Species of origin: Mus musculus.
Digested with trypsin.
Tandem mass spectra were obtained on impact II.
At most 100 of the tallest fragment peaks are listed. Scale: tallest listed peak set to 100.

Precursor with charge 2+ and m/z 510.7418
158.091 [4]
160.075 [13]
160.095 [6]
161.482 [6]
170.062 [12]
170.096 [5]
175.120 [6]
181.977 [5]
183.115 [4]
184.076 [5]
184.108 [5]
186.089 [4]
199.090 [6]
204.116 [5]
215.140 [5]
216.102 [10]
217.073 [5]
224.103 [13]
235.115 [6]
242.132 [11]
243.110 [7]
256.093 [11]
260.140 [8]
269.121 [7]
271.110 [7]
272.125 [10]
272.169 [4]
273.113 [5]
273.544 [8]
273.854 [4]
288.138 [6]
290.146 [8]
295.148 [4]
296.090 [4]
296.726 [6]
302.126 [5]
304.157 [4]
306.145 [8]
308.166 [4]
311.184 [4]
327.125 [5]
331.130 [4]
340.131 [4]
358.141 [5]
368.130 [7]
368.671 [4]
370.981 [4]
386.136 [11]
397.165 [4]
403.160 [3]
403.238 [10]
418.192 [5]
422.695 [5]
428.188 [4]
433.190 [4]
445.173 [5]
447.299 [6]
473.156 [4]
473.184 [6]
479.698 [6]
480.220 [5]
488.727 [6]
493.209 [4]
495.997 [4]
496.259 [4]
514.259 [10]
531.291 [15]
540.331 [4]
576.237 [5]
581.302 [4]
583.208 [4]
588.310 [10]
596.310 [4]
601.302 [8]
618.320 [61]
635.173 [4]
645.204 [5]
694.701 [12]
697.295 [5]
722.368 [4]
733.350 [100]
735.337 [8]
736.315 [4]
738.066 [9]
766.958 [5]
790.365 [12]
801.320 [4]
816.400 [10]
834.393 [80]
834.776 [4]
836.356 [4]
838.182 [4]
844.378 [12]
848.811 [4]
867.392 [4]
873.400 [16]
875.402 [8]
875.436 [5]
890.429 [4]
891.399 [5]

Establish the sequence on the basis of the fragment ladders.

The neutral mass of the precursor (m/z 510.7418, 2+) is 1019.469 Da.

y ions in order from the C-terminus, measured from water plus a proton (19.018):
y1 175.120: +156.102 = R
y2 290.146: +115.026 = D
y4 531.291: +241.145 = possibly L/I + Q (order not shown)
y5 618.320: +87.029 = S
y6 733.350: +115.030 = D
y7 834.393: +101.043 = T
Beyond the last y ion, up to the whole peptide (MH+): 186.08 = W

b ions read from the N-terminal end; the starting point is a proton (1.007):
b2 288.138: +287.131 = possibly M + R, or T + W (order not shown)
b3 403.160: +115.022 = D

Sequence with mass gaps: WTDS[241.145]DR.

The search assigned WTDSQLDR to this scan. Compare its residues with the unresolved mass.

The gap of 241.145 is QL, calculated 241.143.
The whole peptide comes to 1019.467 Da, against 1019.469 measured.

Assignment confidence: 0.99
What each peak is:
  733.35 y6
  834.39 y7
  618.32 y5
  531.29 y4
  514.26 y4-NH3
  816.40 y7-H2O
  290.15 y2
  260.14 a2
  601.30 y5-NH3
  288.14 b2
  175.12 y1
  158.09 y1-NH3
  403.16 b3